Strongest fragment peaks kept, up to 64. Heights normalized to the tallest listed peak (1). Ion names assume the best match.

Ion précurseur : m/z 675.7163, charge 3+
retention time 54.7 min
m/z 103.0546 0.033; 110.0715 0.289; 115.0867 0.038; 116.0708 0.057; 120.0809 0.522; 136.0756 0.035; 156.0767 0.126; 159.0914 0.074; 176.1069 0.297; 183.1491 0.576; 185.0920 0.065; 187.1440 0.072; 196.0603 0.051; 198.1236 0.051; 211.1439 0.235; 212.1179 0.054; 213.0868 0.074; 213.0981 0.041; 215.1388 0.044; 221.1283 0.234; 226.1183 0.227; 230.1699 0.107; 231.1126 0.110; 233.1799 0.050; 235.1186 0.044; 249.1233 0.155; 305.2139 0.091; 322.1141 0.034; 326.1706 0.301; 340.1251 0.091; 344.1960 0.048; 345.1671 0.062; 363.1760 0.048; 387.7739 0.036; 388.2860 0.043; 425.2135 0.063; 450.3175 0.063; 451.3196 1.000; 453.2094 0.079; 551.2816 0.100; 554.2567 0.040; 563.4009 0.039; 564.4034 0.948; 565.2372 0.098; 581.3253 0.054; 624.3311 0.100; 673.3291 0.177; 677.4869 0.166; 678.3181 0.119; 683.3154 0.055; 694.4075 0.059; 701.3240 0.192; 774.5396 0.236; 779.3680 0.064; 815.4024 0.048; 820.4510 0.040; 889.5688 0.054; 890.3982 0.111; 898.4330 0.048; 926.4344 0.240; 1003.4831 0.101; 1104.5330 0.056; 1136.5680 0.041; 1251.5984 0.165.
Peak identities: y1 +K(tmtpro) (451.3196) | y2 +L (564.4034) | y3 +L (677.4869) | y4 +P (774.5396) | y4^2+ (387.7739) | y5 +D (889.5688) | b2 +FT (249.1233) | b6 (701.3240) | b8 +PQ (926.4344) | b10 +PI (1136.5680) | b11 +D (1251.5984) | b2-H2O (231.1126) | b3-H2O (344.1960) | b6-H2O (683.3154) | a2 (221.1283) | a6 (673.3291) | internal-PI-CO (183.1491) | internal-DP-CO (185.0920) | internal-TI-CO (187.1440) | internal-PQ-CO (198.1236) | internal-PI (211.1439) | internal-DP (213.0868) | internal-TI (215.1388) | internal-PQ (226.1183) | internal-HP (235.1186) | internal-SDH-H2O (322.1141) | internal-PID (326.1706) | internal-SDH (340.1251) | internal-HPQ (363.1760) | internal-ISDH (453.2094) | internal-PQPID (551.2816) | immonium H (110.0715) | immonium F (120.0809) | cleaved tag (305.2139)
Proposed peptide: FTISDHPQPIDPLLK(tmtpro), high, 99%
Mods: a TMTpro tag on K15; Calculated mass: 2024.1267 Da; Precursor mass error: +0.2 ppm; Cleavages seen: 8 of 14; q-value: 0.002; Organism: Homo sapiens; Measured neutral mass: 2024.127 Da

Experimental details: The sample comes from Homo sapiens. Sample details: strain: PC3; fraction: 7. Protease: trypsin. Spectra were recorded on Q Exactive using HCD fragmentation.